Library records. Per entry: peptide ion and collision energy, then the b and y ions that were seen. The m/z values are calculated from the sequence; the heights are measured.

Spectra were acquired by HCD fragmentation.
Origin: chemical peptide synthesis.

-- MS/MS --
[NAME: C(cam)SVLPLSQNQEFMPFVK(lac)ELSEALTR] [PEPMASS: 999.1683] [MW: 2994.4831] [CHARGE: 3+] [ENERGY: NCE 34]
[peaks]
175.119=26 "y1"
276.167=14 "y2"
389.251=12 "y3"
460.288=25 "y4"
589.330=15 "y5"
676.362=47 "y6"
731.401=7 "y12 2+"
789.446=34 "y7"
918.489=54 "y8"
1118.605=63 "y9"
1217.674=28 "y10"
1364.742=17 "y11"
1461.795=100 "y12"
1592.835=12 "y13"
1739.904=6 "y14"

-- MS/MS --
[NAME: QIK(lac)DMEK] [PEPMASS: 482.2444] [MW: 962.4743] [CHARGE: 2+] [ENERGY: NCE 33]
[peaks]
147.113=100 "y1"
242.150=10 "b2"
276.155=27 "y2"
361.673=14 "y5 2+"
407.196=38 "y3"
522.223=70 "y4"
722.339=75 "y5"
817.376=7 "b6"
835.423=8 "y6"

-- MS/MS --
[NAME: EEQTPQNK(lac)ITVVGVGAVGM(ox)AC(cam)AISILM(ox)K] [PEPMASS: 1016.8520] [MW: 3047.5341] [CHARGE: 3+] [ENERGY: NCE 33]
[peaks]
147.113=49 "y1"
259.092=20 "b2"
294.148=61 "y2"
387.151=35 "b3"
407.232=78 "y3"
488.199=48 "b4"
514.238=10 "b8 2+"
520.316=22 "y4"
570.780=9 "b9 2+"
607.348=100 "y5"
720.372=18 "b12 2+"
720.432=19 "y6"
776.898=23 "y15 2+"
791.470=29 "y7"
827.353=15 "b7"
1027.469=35 "b8"
1049.528=19 "b20 2+"
1140.553=36 "b9"
1226.594=18 "y11"
1241.601=18 "b10"
1325.663=14 "y12"
1439.738=15 "b12"

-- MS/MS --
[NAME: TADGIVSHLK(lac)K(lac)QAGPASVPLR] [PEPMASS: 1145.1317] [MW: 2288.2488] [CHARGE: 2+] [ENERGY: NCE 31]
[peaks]
173.092=7 "b2"
175.119=29 "y1"
288.119=5 "b3"
288.203=2 "y2"
345.140=13 "b4"
385.256=100 "y3"
458.225=24 "b5"
484.324=12 "y4"
498.285=1 "y10 2+"
557.293=5 "b6"
571.356=16 "y5"
642.393=2 "y6"
644.325=4 "b7"
698.401=1 "y12 2+"
711.883=1 "b12 2+"
739.446=26 "y7"
775.912=2 "b14 2+"
781.384=25 "b8"
796.468=57 "y8"
823.473=15 "y14 2+"
824.439=1 "b15 2+"
866.989=38 "y15 2+"
867.505=77 "y9"
894.468=37 "b9"
916.523=21 "y16 2+"
973.065=1 "y17 2+"
995.563=38 "y10"
1001.576=43 "y18 2+"
1059.089=14 "y19 2+"
1094.584=34 "b10"
1094.608=34 "y20 2+"
1195.679=38 "y11"
1294.700=19 "b11"
1395.795=40 "y12"
1422.759=10 "b12"
1493.796=10 "b13"
1508.880=31 "y13"
1550.817=12 "b14"
1645.938=14 "y14"
1718.907=1 "b16"
1732.970=24 "y15"
1805.939=6 "b17"
1832.039=4 "y16"
1905.008=9 "b18"

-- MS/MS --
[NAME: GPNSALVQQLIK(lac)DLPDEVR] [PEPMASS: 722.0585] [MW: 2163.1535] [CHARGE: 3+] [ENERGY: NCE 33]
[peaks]
175.119=56 "y1"
274.187=20 "y2"
308.158=14 "y5 2+"
403.230=46 "y3"
518.257=11 "y4"
540.278=12 "b6"
615.310=100 "y5"
639.346=19 "b7"
728.394=54 "y6"
767.405=14 "b8"
843.421=62 "y7"
1008.547=17 "b10"
1043.537=64 "y8"
1156.621=29 "y9"

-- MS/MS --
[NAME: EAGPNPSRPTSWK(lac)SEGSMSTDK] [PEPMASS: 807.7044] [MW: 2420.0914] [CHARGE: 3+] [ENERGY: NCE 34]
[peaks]
147.113=15 "y1"
201.087=5 "b2"
258.108=3 "b3"
262.140=11 "y2"
363.187=17 "y3"
450.219=22 "y4"
571.256=3 "y10 2+"
581.260=11 "y5"
668.292=6 "y6"
725.313=33 "y7"
809.390=4 "b8"
854.356=22 "y8"
884.912=4 "y15 2+"
928.428=7 "y16 2+"
941.388=71 "y9"
976.955=100 "y17 2+"
1033.976=20 "y18 2+"
1082.502=9 "y19 2+"
1094.522=5 "b11"
1111.013=9 "y20 2+"
1141.504=17 "y10"
1280.602=18 "b12"

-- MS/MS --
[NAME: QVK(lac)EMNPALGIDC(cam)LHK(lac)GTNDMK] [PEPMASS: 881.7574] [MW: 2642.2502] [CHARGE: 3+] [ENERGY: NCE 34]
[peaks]
147.113=48 "y1"
228.134=43 "b2"
278.153=100 "y2"
393.180=17 "y3"
428.250=47 "b3"
450.218=4 "b7 2+"
485.737=4 "b8 2+"
501.737=16 "y8 2+"
507.223=19 "y4"
542.279=5 "b9 2+"
557.293=18 "b4"
608.271=14 "y5"
665.292=76 "y6"
688.333=6 "b5"
695.808=10 "y11 2+"
780.861=9 "y13 2+"
802.376=16 "b6"
865.408=90 "y7"
970.466=20 "b8"
989.990=5 "b16 2+"
1002.467=83 "y8"
1115.551=14 "y9"
1560.714=19 "y13"

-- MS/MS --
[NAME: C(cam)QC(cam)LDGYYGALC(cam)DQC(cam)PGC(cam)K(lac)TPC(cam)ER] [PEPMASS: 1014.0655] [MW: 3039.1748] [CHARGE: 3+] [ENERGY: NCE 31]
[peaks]
175.119=100 "y1"
232.600=12 "y3 2+"
304.162=16 "y2"
431.708=6 "y6 2+"
732.805=5 "y11 2+"
734.260=3 "b6"
926.876=8 "y14 2+"
1188.445=2 "b10"
1296.535=8 "y21 2+"
1301.529=7 "b11"
1704.645=1 "b14"
1739.660=1 "y13"

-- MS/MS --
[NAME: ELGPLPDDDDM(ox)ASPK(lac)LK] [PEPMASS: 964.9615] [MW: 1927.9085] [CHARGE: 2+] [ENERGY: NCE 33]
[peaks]
147.113=31 "y1"
260.197=18 "y2"
510.292=14 "b5"
557.366=92 "y4"
644.398=24 "y5"
710.319=67 "y12 2+"
715.435=16 "y6"
977.497=16 "y8"
1322.578=16 "y11"
1419.631=100 "y12"